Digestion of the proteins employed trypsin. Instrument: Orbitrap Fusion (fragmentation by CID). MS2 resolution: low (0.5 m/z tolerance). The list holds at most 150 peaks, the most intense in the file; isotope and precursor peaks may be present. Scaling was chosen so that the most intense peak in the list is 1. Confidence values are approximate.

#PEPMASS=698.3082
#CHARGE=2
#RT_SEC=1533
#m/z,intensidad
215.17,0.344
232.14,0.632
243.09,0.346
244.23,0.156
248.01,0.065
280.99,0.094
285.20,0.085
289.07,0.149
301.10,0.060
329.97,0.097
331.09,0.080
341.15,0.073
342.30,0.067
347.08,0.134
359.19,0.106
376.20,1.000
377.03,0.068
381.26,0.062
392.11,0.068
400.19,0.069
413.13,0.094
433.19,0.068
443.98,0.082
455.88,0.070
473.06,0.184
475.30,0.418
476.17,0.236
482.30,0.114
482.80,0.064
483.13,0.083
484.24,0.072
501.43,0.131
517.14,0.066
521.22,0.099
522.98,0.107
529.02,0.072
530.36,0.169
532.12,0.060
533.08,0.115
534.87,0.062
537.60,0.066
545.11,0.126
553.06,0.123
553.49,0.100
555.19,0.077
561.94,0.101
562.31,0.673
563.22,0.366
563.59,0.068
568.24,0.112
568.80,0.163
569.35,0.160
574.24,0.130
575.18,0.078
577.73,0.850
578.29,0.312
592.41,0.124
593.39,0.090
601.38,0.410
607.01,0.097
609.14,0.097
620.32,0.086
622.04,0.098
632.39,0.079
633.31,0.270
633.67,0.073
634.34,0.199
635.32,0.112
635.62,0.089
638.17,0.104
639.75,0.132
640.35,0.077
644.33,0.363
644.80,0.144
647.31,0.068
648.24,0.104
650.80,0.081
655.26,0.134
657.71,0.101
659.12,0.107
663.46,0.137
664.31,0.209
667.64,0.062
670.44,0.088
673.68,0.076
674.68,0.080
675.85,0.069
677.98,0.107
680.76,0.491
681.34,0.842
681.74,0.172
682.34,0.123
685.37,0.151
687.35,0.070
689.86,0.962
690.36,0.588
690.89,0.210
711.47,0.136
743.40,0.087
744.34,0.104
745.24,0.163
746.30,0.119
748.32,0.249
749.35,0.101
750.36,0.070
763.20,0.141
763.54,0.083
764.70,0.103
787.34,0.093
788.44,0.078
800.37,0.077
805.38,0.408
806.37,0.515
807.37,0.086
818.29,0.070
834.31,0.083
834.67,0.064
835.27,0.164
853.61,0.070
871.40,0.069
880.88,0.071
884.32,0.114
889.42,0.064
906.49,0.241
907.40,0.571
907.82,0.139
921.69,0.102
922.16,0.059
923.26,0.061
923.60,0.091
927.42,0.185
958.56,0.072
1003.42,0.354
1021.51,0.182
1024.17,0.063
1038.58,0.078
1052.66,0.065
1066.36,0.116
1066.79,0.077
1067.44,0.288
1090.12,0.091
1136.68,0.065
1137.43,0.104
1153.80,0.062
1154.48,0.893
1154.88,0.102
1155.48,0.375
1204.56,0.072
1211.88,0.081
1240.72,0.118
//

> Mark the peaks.
y2 +NR = 289.07 | y3 +S = 376.20 | y4 +V = 475.30 | y5 +S = 562.31 | y6 +A = 633.31 | y7 +D = 748.32 | y8 +G = 805.38 | y9 +T = 906.49 | y10 +C(+57.02) = 1066.36 | y11²⁺ +S = 577.73 | b2 +LE = 243.09 | b6 = 648.24 | b7 +D = 763.20 | b8 +A = 834.31 | y3-NH3 = 359.19 | y8-H2O = 787.34 | y9-NH3 = 889.42 | b7-H2O = 745.24 | b12-NH3 = 1204.56 | a2 = 215.17 | y3 13C = 377.03 | y7 13C = 749.35

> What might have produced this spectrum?
1. LESC(+57.02)TGDASVSNR	99%

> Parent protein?
Activator of Hsp90 ATPase AHSA1-like N-terminal domain-containing protein (AB1Y20_004962, A0AB34J5Y1), residues 102 to 114.